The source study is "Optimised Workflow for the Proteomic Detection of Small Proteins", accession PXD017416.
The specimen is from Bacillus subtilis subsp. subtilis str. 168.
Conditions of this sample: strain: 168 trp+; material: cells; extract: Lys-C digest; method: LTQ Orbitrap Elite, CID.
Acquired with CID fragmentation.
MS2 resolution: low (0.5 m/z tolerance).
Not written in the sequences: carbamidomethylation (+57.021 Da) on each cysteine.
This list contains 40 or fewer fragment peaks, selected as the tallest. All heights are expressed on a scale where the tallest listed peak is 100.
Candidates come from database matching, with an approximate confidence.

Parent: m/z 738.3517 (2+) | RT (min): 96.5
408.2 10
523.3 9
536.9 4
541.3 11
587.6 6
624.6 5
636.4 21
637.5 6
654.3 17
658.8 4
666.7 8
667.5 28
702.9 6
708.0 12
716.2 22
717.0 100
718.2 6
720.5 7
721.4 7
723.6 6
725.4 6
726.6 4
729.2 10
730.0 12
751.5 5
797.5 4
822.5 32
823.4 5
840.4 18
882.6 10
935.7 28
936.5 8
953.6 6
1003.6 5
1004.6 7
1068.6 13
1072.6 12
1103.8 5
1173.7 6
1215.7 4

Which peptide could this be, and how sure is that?
[Carbamyl]-VCTHIADLDFNK - 0.85; or anything else - 0.15

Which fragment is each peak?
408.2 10 y3
523.3 9 y4 or b4-H2O
536.9 4 y9(2+)
541.3 11 b4
587.6 6 none
624.6 5 none
636.4 21 y5
637.5 6 y5 13C
654.3 17 b5
658.8 4 none
666.7 8 none
667.5 28 y11(2+)
702.9 6 none
708.0 12 none
716.2 22 none
717.0 100 none
718.2 6 none
720.5 7 none
721.4 7 none
723.6 6 none
725.4 6 b6
726.6 4 none
729.2 10 prec-H2O(2+)
730.0 12 none
751.5 5 y6
797.5 4 none
822.5 32 y7
823.4 5 none
840.4 18 b7
882.6 10 none
935.7 28 y8
936.5 8 y8 13C
953.6 6 b8
1003.6 5 none
1004.6 7 none
1068.6 13 b9
1072.6 12 y9
1103.8 5 none
1173.7 6 y10
1215.7 4 b10

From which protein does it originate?
Uncharacterized ABC transporter ATP-binding protein YkpA (ykpA, O31716), residues 218 to 229.

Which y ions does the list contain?
y3, y5, y6, y7, y8, y9, y10 and y11.

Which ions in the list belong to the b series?
b4, b5, b6, b7, b8, b9 and b10.

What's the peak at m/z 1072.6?
Ion: y9. m/z: 1072.6. Corresponds to the last 9 residues (HIADLDFNK), charge 1+.